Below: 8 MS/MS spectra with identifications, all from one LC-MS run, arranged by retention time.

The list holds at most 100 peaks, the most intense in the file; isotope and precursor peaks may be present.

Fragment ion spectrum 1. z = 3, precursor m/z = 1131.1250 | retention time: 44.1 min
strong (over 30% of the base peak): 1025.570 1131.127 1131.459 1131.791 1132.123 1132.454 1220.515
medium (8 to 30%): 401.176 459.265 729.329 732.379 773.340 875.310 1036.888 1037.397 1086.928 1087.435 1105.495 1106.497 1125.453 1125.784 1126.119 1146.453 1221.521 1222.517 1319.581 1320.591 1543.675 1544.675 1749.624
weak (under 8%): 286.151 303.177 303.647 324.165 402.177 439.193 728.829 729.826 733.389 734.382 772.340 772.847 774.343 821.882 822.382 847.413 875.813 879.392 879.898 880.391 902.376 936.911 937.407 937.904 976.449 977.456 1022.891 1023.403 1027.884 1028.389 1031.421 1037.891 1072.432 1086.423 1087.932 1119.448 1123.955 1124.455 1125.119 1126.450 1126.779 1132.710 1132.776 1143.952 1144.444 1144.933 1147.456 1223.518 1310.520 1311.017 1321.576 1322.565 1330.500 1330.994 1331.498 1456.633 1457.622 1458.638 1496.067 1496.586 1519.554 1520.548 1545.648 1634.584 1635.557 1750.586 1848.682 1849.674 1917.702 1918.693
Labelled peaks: y2+ +QR (303.177) | y4+ +GV (459.265) | y6+ +C[+57.0215]L (732.379) | y7+ +D (847.413) | y8+ +E (976.449) | y9+ +E (1105.495) | y10+ +D (1220.515) | y11+ +V (1319.581) | y12+ +H (1456.633) | y12++ (728.829) | y13+ +S (1543.675) | y13++ (772.340) | y14++ +V (821.882) | y15++ +D (879.392) | y16++ +D (936.911) | y25++ (1496.067) | b2+ +RE (286.151) | b3+ +D (401.176) | b6+ +KED (773.340) | b7+ +E (902.376) | b8+ +E (1031.421) | b9+ +D (1146.453) | b12+ +EED (1519.554) | b13+ +D (1634.584) | b14+ +D (1749.624) | b14++ (875.310) | b15+ +V (1848.682) | b17++ +SH (1036.888) | b18++ +V (1086.423) | b19++ +D (1143.952) | b22++ +EED (1330.500) | b16-H2O+ (1917.702) | b17-H2O++ (1027.884) | p-H2O+++ (1125.119) | p-NH3+++ (1125.453) | p+++ (1131.127) | int VSH (324.165) | int DVSH (439.193) | b3+ M+1 (402.177) | y12++ M+1 (729.329) | y12++ M+2 (729.826) | y13++ M+1 (772.847) | b6+ M+1 (774.343) | y14++ M+1 (822.382) | b14++ M+1 (875.813) | y15++ M+1 (879.898) | y16++ M+1 (937.407) | y16++ M+2 (937.904) | y8+ M+1 (977.456) | b17-H2O++ M+1 (1028.389) | b17++ M+1 (1037.397) | b17++ M+2 (1037.891) | b18++ M+1 (1086.928) | b18++ M+2 (1087.435) | b18++ M+3 (1087.932) | y9+ M+1 (1106.497) | p-NH3+++ M+1 (1125.784) | p-NH3+++ M+2 (1126.119) | p-NH3+++ M+3 (1126.450) | p+++ M+1 (1131.459) | p+++ M+2 (1131.791) | p+++ M+3 (1132.123) | b19++ M+1 (1144.444) | b9+ M+1 (1147.456) | y10+ M+1 (1221.521) | y10+ M+2 (1222.517) | y10+ M+3 (1223.518) | y11+ M+1 (1320.591) | b22++ M+1 (1330.994) | b22++ M+2 (1331.498) | b12+ M+1 (1520.548) | y13+ M+1 (1544.675) | b15+ M+1 (1849.674) | b16-H2O+ M+1 (1918.693)
Matches:
  REDKEDEEDEEDDDVSHVDEEDC[+57.0215]LGVQR, probability 99%
Error: -0.5 ppm | Backbone bonds with an ion: 19 of 27

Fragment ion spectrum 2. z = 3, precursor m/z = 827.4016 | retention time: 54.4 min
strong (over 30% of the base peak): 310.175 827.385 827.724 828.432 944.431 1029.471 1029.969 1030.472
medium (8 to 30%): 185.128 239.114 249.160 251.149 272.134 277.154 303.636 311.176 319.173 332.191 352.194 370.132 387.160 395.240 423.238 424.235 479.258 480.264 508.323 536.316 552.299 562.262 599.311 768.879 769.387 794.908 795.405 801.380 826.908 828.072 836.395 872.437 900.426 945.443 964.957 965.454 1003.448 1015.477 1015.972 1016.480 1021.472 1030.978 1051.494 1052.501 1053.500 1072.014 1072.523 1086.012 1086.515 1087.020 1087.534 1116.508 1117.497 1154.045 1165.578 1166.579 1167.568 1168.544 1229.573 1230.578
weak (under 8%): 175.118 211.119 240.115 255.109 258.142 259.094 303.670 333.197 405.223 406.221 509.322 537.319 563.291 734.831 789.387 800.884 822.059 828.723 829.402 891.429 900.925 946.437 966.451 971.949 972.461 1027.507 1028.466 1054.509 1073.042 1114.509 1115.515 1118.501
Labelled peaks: y2+ +YK (310.175) | y4+ +EI (552.299) | y9++ (562.262) | y13++ (768.879) | b2+ +DR (272.134) | b3+ +D (387.160) | b5+ +LV (599.311) | b7+ +TE (829.402) | b8+ +D (944.431) | b14++ (800.884) | b15++ +A (836.395) | b16++ +Q (900.426) | b17++ +E (964.957) | b18++ +E (1029.471) | b19++ +I (1086.012) | b2-NH3+ (255.109) | b3-NH3+ (370.132) | b9-NH3+ (1028.466) | b16-H2O++ (891.429) | int TGV (258.142) | y2+ M+1 (311.176) | y13++ M+1 (769.387) | b14++ M+1 (801.380) | b16++ M+1 (900.925) | b8+ M+1 (945.443) | b17++ M+1 (965.454) | b18++ M+1 (1029.969) | b18++ M+2 (1030.472) | b18++ M+3 (1030.978) | b19++ M+1 (1086.515) | b19++ M+2 (1087.020)
Matches:
  DRDLVTEDTGVRNEAQEEIYK, probability 99%
Error: +0.1 ppm | Backbone bonds with an ion: 12 of 20

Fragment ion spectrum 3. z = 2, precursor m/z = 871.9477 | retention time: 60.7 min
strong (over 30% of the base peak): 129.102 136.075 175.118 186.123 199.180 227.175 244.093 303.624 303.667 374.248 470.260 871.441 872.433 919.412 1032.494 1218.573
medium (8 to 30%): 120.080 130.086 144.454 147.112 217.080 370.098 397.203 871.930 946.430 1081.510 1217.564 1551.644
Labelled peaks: y1+ +K (147.112) | y3+ +AR (374.248) | y8+ (919.412) | y9+ +L (1032.494) | b2+ +LL (227.175) | b4+ +QD (470.260) | y1-H2O+ (129.102) | y1-NH3+ (130.086) | a2+ (199.180)
Matches:
  LLQDLQLGDEEDARK, probability 90%
Error: -2.2 ppm | Backbone bonds with an ion: 6 of 14

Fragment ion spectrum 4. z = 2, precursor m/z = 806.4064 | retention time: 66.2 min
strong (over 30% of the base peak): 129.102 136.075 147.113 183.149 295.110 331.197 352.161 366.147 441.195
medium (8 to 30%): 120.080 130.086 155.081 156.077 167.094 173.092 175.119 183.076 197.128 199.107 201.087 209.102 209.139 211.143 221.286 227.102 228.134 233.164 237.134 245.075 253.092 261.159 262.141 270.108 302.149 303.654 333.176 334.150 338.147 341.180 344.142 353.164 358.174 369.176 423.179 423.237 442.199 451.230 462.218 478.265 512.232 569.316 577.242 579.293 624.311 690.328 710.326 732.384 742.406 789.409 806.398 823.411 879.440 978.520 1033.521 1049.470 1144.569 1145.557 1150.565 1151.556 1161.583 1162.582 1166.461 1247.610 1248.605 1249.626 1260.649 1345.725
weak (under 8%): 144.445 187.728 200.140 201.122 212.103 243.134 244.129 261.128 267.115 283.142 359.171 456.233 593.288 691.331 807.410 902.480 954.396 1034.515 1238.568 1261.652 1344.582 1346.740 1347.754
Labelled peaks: y1+ +K (147.113) | y2+ +D (262.141) | y3+ +A (333.176) | y4+ +E (462.218) | y5+ +D (577.242) | y6+ +L (690.328) | y8+ +IV (902.480) | y9+ +M (1033.521) | y10+ +Q (1161.583) | y11+ +V (1260.649) | b3+ +VDH (352.161) | b4+ +V (451.230) | b5+ +Q (579.293) | b6+ +M (710.326) | b7+ +I (823.411) | y1-H2O+ (129.102) | y1-NH3+ (130.086) | y2-H2O+ (244.129) | b3-H2O+ (334.150) | a4+ (423.237) | int VQM (359.171) | b3+ M+1 (353.164) | y6+ M+1 (691.331) | y10+ M+1 (1162.582) | y11+ M+1 (1261.652)
Matches:
  VDHVQMIVLDEADK, probability 99%
Error: +0.5 ppm | Backbone bonds with an ion: 11 of 13

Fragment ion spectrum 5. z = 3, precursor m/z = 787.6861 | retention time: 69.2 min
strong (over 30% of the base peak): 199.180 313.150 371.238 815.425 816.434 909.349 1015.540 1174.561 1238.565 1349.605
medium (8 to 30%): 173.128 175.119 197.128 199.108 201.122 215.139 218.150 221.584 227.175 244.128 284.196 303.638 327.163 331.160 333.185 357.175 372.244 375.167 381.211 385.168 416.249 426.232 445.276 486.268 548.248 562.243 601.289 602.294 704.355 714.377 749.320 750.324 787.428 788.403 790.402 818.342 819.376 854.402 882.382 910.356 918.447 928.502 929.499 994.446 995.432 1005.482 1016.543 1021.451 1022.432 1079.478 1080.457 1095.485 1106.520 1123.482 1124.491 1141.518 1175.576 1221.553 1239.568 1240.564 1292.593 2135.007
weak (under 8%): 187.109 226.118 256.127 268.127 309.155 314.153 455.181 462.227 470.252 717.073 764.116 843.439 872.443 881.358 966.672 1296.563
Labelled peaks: y2+ +AK (218.150) | y4+ +NL (445.276) | y7+ +FM[+15.9949]D (854.402) | y10+ +GTE (1141.518) | y11+ +P (1238.565) | b4+ (548.248) | b6+ +SN (749.320) | b6++ (375.167) | b7+ +C[+57.0215] (909.349) | b7++ (455.181) | b8+ +I (1022.432) | b9+ +T (1123.482) | b9++ (562.243) | y2-NH3+ (201.122) | y11-NH3+ (1221.553) | a7+ (881.358) | a8+ (994.446) | a9+ (1095.485) | int TPG (256.127) | int TPGT (357.175) | b6+ M+1 (750.324) | b7+ M+1 (910.356) | b9+ M+1 (1124.491) | y11+ M+1 (1239.568) | y11+ M+2 (1240.564)
Matches:
  ERFDSNC[+57.0215]ITPGTEFM[+15.9949]DNLAK, probability 90%
Error: -2.0 ppm | Backbone bonds with an ion: 9 of 19

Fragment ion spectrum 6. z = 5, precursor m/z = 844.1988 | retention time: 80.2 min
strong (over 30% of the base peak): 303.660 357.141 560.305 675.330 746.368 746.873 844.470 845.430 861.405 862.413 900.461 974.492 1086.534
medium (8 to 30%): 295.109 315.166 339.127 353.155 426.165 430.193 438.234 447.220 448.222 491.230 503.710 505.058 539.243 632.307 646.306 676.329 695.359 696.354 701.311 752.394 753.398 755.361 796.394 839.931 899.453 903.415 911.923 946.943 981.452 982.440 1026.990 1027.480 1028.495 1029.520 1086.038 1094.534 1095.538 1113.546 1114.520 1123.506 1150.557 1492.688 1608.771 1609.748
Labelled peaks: y4+ (447.220) | y5+ +L (560.305) | y6+ +D (675.330) | y7+ +W (861.405) | y8+ +L (974.492) | y18++ (946.943) | y26+++ (903.415) | b3+ +TNH (353.155) | b9+ (981.452) | b9++ (491.230) | b10+ +L (1094.534) | y3-H2O+ (315.166) | y4-NH3+ (430.193) | y31-H2O++ (1609.748) | b12-H2O++ (646.306) | b14-H2O++ (746.368) | b15-NH3++ (796.394) | int SPDG (357.141) | int GYLN (448.222) | y6+ M+1 (676.329) | b14-H2O++ M+1 (746.873) | y7+ M+1 (862.413) | b10+ M+1 (1095.538)
Matches:
  TNHIGHTGYLNTVTVSPDGSLC[+57.0215]ASGGKDGQAM[+15.9949]LWDLNEGK, probability 90%
Error: -0.3 ppm | Backbone bonds with an ion: 10 of 39

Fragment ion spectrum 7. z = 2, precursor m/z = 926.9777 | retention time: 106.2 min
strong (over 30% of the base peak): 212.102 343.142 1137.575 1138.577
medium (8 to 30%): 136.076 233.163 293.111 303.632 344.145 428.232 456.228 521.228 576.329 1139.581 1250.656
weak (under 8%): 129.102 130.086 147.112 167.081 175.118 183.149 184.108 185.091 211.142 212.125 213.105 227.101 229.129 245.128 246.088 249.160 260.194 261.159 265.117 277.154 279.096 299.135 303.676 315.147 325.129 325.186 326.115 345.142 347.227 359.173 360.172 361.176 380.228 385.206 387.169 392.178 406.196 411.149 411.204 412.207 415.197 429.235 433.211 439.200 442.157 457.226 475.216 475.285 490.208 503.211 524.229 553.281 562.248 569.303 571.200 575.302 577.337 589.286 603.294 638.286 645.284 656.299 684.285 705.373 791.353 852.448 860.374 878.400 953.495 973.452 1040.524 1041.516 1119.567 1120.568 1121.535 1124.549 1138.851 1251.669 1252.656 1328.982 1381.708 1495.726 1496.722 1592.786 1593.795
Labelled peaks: y1+ +K (147.112) | y2+ +L (260.194) | y3+ +S (347.227) | y4+ +Q (475.285) | y5+ +T (576.329) | y6+ +E (705.373) | y7+ +F (852.448) | y8+ +T (953.495) | y9+ +S (1040.524) | y10+ +P (1137.575) | y11+ +L (1250.656) | y12+ +M (1381.708) | y13+ +N (1495.726) | y14+ +P (1592.786) | b2+ +LF (261.159) | b5+ +PNM (603.294) | y1-H2O+ (129.102) | y1-NH3+ (130.086) | y10-H2O+ (1119.567) | a2+ (233.163) | a5+ (575.302) | int PNM (343.142) | int NML (359.173) | int PNML (456.228) | int FPNM (490.208) | int PNMLP (553.281) | int PSTFE (562.248) | int PNM M+1 (344.145) | y5+ M+1 (577.337) | y10-H2O+ M+1 (1120.568) | y10+ M+1 (1138.577) | y10+ M+2 (1139.581) | y11+ M+1 (1251.669) | y13+ M+1 (1496.722) | y14+ M+1 (1593.795)
Matches:
  LFPNMLPSTFETQSLK, probability 99%
Error: -1.7 ppm | Backbone bonds with an ion: 14 of 15

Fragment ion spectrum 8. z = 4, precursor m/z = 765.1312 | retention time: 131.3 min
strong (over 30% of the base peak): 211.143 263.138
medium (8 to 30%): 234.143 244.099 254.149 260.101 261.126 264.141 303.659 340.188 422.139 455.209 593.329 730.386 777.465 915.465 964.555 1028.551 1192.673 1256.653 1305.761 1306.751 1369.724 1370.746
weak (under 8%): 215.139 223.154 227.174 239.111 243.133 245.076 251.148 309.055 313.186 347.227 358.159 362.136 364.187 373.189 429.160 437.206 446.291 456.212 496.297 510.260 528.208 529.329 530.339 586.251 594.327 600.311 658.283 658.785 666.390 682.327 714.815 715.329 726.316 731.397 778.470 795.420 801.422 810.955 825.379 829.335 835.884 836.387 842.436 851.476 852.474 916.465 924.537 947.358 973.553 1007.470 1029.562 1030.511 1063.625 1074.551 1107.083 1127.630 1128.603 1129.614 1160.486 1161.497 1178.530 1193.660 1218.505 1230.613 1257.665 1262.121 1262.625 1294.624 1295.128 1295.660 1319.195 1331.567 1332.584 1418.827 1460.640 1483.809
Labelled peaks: y2+ +SK (234.143) | y3+ +L (347.227) | y4+ +V (446.291) | y5+ +M[+15.9949] (593.329) | y6+ +H (730.386) | y7+ +A (801.422) | y8+ +N (915.465) | y9+ +I (1028.551) | y10+ +V (1127.630) | y11+ +E (1256.653) | y12+ +L (1369.724) | b2+ +IM[+15.9949] (261.126) | b5+ +PLE (600.311) | b6+ +D (715.329) | y4-NH3++ (215.139) | y5-CH4SO+ (529.329) | y6-CH4SO+ (666.390) | y9-CH4SO+ (964.555) | y10-CH4SO+ (1063.625) | y13-CH4SO+ (1418.827) | b10-H2O+ (1218.505) | b14-H2O++ (835.884) | int LED (358.159) | int PLED (455.209) | int PLEDM (586.251) | int PLED M+1 (456.212) | y5+ M+1 (594.327) | b14-H2O++ M+1 (836.387) | y8+ M+1 (916.465) | y9+ M+1 (1029.562) | y11+ M+1 (1257.665)
Matches:
  IM[+15.9949]PLEDMNEFTTHILEVINAHM[+15.9949]VLSK, probability 99%
Error: -2.1 ppm | Backbone bonds with an ion: 14 of 25

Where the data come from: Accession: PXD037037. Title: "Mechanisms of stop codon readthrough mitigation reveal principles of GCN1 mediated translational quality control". Species listed for the study: Caenorhabditis elegans and Homo sapiens. The proteins had been digested by trypsin. Fragmentation was carried out by HCD, with Q Exactive HF as the instrument.